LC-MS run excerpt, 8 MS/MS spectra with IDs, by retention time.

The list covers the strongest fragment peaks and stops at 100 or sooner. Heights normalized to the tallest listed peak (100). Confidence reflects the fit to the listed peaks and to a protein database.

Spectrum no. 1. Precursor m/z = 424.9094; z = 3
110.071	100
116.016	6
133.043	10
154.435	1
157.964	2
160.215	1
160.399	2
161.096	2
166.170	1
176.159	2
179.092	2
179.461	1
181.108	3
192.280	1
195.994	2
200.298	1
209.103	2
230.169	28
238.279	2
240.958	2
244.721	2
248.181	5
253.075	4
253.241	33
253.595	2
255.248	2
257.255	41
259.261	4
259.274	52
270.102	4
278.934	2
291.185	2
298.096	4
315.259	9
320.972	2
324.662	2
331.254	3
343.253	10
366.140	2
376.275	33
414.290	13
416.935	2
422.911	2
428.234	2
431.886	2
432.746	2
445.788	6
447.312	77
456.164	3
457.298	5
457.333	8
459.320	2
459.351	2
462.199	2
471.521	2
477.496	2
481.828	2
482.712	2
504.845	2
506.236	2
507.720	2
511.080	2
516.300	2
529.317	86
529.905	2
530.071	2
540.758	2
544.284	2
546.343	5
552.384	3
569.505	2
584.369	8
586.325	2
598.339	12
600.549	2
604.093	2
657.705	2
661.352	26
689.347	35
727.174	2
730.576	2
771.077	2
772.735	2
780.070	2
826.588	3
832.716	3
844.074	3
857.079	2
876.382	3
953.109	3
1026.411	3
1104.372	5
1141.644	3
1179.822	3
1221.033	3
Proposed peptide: [+229.1629]-LADC[+57.0215]HAK[+229.1629]
Reliability: 0.99
Modifications: a TMT 6/10/11-plex tag on the N-terminus, carbamidomethylation on C4 and a TMT 6/10/11-plex tag on K7; Chemical formula: C49[13C]8H95N13[15N]2O15S; Monoisotopic mass: 1271.7062 Da; Error: +0.1 ppm; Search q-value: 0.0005; Organism: Mytilus galloprovincialis; Stretches of unproven order: none
Annotation: {"110.071": "immonium H", "529.317": "b3", "447.312": "y2", "689.347": "b4", "376.275": "y1", "230.169": "tag ion", "661.352": "a4", "414.290": "b2", "133.043": "immonium C(cam)", "343.253": "b1", "315.259": "a1", "584.369": "y3", "298.096": "internal-C[+57.0215]H", "270.102": "internal-C[+57.0215]H-28", "181.108": "internal-HA-28", "209.103": "internal-HA"}

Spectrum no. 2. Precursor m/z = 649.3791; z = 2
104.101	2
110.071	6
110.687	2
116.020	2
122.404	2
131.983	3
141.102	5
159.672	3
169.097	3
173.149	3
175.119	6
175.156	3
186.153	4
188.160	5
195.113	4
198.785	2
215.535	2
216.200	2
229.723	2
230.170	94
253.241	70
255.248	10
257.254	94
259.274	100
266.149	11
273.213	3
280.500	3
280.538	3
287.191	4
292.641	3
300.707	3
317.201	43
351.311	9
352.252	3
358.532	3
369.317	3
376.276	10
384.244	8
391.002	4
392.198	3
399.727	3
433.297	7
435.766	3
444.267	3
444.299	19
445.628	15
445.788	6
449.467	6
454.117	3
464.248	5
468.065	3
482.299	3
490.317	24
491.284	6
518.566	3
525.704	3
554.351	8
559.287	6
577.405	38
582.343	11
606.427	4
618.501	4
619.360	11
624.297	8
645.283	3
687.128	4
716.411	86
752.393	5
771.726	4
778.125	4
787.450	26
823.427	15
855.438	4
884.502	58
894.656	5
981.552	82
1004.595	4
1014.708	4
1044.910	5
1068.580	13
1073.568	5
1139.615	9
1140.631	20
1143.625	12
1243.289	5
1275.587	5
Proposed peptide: [+229.1629]-SPPAPEGGK[+229.1629]
Reliability: 0.99
Modifications: a TMT 6/10/11-plex tag on the N-terminus and a TMT 6/10/11-plex tag on K9; Chemical formula: C52[13C]8H98N12[15N]2O17; Monoisotopic mass: 1296.7443 Da; Error: -0.5 ppm; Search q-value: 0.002; Organism: Mytilus galloprovincialis; Stretches of unproven order: none
Annotation: {"230.170": "tag ion", "716.411": "y5", "981.552": "y8", "884.502": "y7", "317.201": "b1", "787.450": "y6", "490.317": "y3", "266.149": "internal-PPA", "582.343": "b4", "619.360": "y4", "376.276": "y1", "554.351": "a4", "433.297": "y2", "491.284": "y8^2"}

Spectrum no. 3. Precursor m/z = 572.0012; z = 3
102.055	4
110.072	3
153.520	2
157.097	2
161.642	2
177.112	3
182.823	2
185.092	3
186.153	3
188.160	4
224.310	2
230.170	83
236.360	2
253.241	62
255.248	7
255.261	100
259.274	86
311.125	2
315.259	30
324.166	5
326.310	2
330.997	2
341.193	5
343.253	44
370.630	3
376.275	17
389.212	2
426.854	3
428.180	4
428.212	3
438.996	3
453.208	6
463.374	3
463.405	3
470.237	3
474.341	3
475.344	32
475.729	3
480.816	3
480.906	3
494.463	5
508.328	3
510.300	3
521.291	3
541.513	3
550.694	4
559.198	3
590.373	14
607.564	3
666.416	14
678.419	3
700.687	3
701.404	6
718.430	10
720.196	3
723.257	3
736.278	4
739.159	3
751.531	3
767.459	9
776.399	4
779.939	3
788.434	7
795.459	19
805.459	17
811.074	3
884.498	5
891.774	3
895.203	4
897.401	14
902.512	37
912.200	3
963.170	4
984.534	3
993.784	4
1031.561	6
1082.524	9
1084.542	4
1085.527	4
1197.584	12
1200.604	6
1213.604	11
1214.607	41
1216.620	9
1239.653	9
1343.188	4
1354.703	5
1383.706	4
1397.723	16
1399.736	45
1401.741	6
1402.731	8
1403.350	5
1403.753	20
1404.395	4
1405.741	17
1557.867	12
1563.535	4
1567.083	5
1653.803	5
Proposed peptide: [+229.1629]-IPSREPSQDVK[+229.1629]
Reliability: 0.99
Modifications: a TMT 6/10/11-plex tag on the N-terminus and a TMT 6/10/11-plex tag on K11; Chemical formula: C69[13C]8H130N18[15N]2O23; Monoisotopic mass: 1712.9827 Da; Error: -0.5 ppm; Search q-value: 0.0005; Organism: Mytilus galloprovincialis; Stretches of unproven order: P2-R4
Annotation: {"230.170": "tag ion", "343.253": "b1", "902.512": "y6", "475.344": "y2", "315.259": "a1", "795.459": "b5-17", "376.275": "y1", "805.459": "y5", "590.373": "y3", "666.416": "b4-17", "718.430": "y4", "1239.653": "b9", "788.434": "y5-17", "1031.561": "y7", "701.404": "y4-17", "884.498": "y6-18", "1354.703": "y10-17", "341.193": "internal-PSR", "428.180": "internal-PSQD", "102.055": "immonium E", "470.237": "internal-PSRE"}

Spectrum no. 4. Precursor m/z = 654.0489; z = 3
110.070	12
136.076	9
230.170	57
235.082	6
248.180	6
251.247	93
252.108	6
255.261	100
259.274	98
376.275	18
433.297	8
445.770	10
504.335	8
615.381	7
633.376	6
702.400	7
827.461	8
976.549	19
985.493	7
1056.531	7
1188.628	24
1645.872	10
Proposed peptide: [+229.1629]-GGAK[+229.1629]PDLTEEQK[+229.1629]
Reliability: 0.90
Modifications: a TMT 6/10/11-plex tag on the N-terminus, a TMT 6/10/11-plex tag on K4 and a TMT 6/10/11-plex tag on K12; Chemical formula: C77[13C]12H149N18[15N]3O27; Monoisotopic mass: 1959.1245 Da; Error: +0.2 ppm; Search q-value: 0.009; Organism: Mytilus galloprovincialis; Stretches of unproven order: G1-K4, P5-D6, L7-E9
Annotation: {"230.170": "tag ion", "1188.628": "y8", "976.549": "y6", "376.275": "y1", "504.335": "y2", "633.376": "y3"}

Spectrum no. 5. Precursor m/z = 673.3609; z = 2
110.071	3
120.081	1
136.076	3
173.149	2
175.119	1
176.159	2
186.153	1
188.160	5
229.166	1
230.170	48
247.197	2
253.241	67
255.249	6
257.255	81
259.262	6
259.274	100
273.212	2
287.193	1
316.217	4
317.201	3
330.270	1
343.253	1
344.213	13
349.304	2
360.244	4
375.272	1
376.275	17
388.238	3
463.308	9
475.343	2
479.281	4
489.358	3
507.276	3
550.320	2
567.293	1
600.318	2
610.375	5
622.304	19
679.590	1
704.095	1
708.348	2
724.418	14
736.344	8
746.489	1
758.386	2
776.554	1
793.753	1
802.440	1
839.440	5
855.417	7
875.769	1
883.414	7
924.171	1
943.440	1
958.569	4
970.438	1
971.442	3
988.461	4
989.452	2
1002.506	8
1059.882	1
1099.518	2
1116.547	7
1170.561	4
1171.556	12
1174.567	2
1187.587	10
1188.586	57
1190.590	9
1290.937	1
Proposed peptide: [+229.1629]-NYDNFSK[+229.1629]
Reliability: 0.99
Modifications: a TMT 6/10/11-plex tag on the N-terminus and a TMT 6/10/11-plex tag on K7; Chemical formula: C55[13C]8H94N12[15N]2O18; Monoisotopic mass: 1344.7080 Da; Error: -0.5 ppm; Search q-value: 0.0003; Organism: Mytilus galloprovincialis; Stretches of unproven order: none
Annotation: {"230.170": "tag ion", "622.304": "b3", "376.275": "y1", "724.418": "y4", "344.213": "b1", "463.308": "y2", "736.344": "b4", "1002.506": "y6", "855.417": "a5", "883.414": "b5", "610.375": "y3", "839.440": "y5", "316.217": "a1", "479.281": "a2", "136.076": "immonium Y", "507.276": "b2", "708.348": "a4", "970.438": "b6", "120.081": "immonium F"}

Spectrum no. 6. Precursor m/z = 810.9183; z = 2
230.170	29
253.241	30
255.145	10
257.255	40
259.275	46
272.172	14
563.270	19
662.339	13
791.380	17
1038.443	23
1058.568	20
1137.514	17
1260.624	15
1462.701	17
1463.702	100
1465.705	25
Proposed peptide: [+229.1629]-MSDVEC[+57.0215]SVVIPR
Reliability: 0.99
Modifications: a TMT 6/10/11-plex tag on the N-terminus and carbamidomethylation on C6; Chemical formula: C65[13C]4H118N17[15N]O22S2; Monoisotopic mass: 1619.8214 Da; Error: +0.4 ppm; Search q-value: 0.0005; Organism: Mytilus galloprovincialis; Stretches of unproven order: S2-D3, C6-S7, V9-I10, P11-R12
Annotation: {"230.170": "tag ion", "1038.443": "b7", "1058.568": "y9", "563.270": "b3", "1137.514": "b8", "791.380": "b5", "1260.624": "y11", "272.172": "y2", "662.339": "b4", "255.145": "y2-17"}

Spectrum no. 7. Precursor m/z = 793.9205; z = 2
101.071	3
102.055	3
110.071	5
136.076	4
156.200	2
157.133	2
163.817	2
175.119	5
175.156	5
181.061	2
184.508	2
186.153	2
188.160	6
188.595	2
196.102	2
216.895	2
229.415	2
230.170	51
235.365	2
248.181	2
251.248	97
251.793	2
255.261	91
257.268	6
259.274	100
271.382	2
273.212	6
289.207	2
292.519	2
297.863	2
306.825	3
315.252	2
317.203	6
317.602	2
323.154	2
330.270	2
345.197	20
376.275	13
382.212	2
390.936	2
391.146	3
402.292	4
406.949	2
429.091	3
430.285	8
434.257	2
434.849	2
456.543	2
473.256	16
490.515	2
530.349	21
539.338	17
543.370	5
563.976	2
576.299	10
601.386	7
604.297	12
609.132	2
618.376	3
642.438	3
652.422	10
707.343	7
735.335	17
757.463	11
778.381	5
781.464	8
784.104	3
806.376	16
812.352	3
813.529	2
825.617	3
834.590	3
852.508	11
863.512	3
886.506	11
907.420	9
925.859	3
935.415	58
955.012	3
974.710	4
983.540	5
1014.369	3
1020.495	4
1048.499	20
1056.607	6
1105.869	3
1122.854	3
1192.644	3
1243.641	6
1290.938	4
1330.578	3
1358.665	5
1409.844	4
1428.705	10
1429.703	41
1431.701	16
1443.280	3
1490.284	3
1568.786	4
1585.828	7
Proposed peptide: [+229.1629]-DQMMAEIYK[+229.1629]
Reliability: 0.99
Modifications: a TMT 6/10/11-plex tag on the N-terminus and a TMT 6/10/11-plex tag on K9; Chemical formula: C64[13C]8H117N13[15N]2O20S2; Monoisotopic mass: 1585.8250 Da; Error: +0.9 ppm; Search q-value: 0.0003; Organism: Mytilus galloprovincialis; Stretches of unproven order: none
Annotation: {"935.415": "b6", "230.170": "tag ion", "345.197": "b1", "1048.499": "b7", "735.335": "b4", "539.338": "y2", "806.376": "b5", "473.256": "b2", "376.275": "y1", "604.297": "b3", "852.508": "y5", "652.422": "y3", "576.299": "a3", "907.420": "a6", "781.464": "y4", "707.343": "a4", "317.203": "a1", "983.540": "y6", "778.381": "a5", "136.076": "immonium Y", "102.055": "immonium E", "101.071": "immonium Q", "391.146": "internal-QMM"}

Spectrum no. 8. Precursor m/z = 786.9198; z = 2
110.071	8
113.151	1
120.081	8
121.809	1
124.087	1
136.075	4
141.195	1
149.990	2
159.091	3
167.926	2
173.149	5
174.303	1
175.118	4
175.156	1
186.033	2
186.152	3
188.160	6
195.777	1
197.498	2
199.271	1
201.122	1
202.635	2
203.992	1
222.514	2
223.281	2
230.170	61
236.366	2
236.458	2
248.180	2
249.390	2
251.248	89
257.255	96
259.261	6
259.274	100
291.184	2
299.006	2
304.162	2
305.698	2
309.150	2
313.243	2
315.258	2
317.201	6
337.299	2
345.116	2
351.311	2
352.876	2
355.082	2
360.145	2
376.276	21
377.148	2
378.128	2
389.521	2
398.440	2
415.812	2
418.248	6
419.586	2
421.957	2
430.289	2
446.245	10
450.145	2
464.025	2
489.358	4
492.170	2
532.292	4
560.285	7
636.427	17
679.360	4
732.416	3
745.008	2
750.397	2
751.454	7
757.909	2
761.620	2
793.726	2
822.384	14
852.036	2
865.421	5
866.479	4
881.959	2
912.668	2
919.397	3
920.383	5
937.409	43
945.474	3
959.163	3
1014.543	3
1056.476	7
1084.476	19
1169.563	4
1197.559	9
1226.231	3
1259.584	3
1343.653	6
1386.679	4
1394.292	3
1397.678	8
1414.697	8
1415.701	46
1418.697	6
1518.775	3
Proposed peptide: [+229.1629]-SENFDDFLK[+229.1629]
Reliability: 0.99
Modifications: a TMT 6/10/11-plex tag on the N-terminus and a TMT 6/10/11-plex tag on K9; Chemical formula: C66[13C]8H111N13[15N]2O22; Monoisotopic mass: 1571.8237 Da; Error: +0.8 ppm; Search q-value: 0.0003; Stretches of unproven order: none
Annotation: {"230.170": "tag ion", "937.409": "b6", "376.276": "y1", "1084.476": "b7", "636.427": "y3", "822.384": "b5", "446.245": "b2", "1197.559": "b8", "120.081": "immonium F", "1056.476": "a7", "560.285": "b3", "751.454": "y4", "418.248": "a2", "317.201": "b1", "920.383": "b6-17", "489.358": "y2", "866.479": "y5", "1169.563": "a8", "532.292": "a3", "919.397": "b6-18", "378.128": "internal-FDD", "492.170": "internal-NFDD", "377.148": "internal-NFD"}

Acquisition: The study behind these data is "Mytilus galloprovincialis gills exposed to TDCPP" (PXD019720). Sampled organism(s): Mytilus galloprovincialis. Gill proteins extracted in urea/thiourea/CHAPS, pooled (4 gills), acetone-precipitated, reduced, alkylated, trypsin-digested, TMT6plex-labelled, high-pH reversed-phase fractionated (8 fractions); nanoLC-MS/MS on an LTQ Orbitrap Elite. Conditions of this sample: run type: fraction series; material: gills; mixed conditions: control, solvent control (acetone) and TDCPP 10 µg/L at 7 and 28 days; extract: high pH reversed-phase peptide fraction; fraction: fraction 4. Cleaved with trypsin. MS used: LTQ Orbitrap Elite.